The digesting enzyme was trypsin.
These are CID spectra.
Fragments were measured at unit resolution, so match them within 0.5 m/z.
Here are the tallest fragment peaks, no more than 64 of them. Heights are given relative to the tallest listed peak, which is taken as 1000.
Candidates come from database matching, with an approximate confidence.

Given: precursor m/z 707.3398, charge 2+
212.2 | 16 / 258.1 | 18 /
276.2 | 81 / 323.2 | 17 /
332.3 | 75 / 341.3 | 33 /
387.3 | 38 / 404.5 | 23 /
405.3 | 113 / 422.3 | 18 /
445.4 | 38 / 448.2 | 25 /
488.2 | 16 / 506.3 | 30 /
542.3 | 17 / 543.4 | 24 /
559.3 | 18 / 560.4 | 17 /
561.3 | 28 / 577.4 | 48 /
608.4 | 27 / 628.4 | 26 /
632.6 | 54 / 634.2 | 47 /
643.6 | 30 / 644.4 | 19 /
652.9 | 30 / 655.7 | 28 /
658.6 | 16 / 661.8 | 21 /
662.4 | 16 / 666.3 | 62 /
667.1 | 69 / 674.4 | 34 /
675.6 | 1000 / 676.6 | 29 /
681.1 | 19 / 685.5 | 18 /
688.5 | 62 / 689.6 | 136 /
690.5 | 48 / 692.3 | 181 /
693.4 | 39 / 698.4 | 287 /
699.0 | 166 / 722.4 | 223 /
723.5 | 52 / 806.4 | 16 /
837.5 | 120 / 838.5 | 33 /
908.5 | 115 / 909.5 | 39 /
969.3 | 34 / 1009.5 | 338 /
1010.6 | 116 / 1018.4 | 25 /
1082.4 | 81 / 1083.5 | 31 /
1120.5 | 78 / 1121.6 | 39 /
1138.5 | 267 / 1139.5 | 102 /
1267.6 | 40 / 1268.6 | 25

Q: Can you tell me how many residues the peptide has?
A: Residue count: 12.

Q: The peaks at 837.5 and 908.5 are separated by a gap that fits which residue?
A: The spacing of 71.0 matches alanine (A), whose residue mass is 71.0.

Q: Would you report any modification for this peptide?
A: Yes, oxidation on M1.

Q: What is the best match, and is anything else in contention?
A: M[+15.9949]KETADNYLGQK
Estimated confidence: 99%

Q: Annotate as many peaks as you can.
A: 332.3 y3 | 445.4 y4 | 608.4 y5 | 722.4 y6 | 837.5 y7 | 908.5 y8 | 1009.5 y9 | 1138.5 y10 | 276.2 b2 | 405.3 b3 | 506.3 b4 | 577.4 b5 | 692.3 b6 | 806.4 b7 | 969.3 b8 | 1082.4 b9 | 1267.6 b11 | 1120.5 y10-H2O | 387.3 b3-H2O | 488.2 b4-H2O | 559.3 b5-H2O | 674.4 b6-H2O | 698.4 parent-H2O^2 | 693.4 b6 13C | 723.5 y6 13C | 838.5 y7 13C | 909.5 y8 13C | 1010.6 y9 13C | 1083.5 b9 13C | 1268.6 b11 13C

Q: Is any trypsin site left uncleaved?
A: The number of missed sites is 1: after K2.

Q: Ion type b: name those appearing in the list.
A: b2, b3, b4, b5, b6, b7, b8, b9 and b11.

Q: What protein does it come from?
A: Stress-70 protein, mitochondrial (CGI_10016162, K1P9D0), residues 190 to 201 (shared; other genes: 3).

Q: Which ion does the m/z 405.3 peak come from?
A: m/z 405.3, ion b3, the first 3 residues (MKE), charge 1+.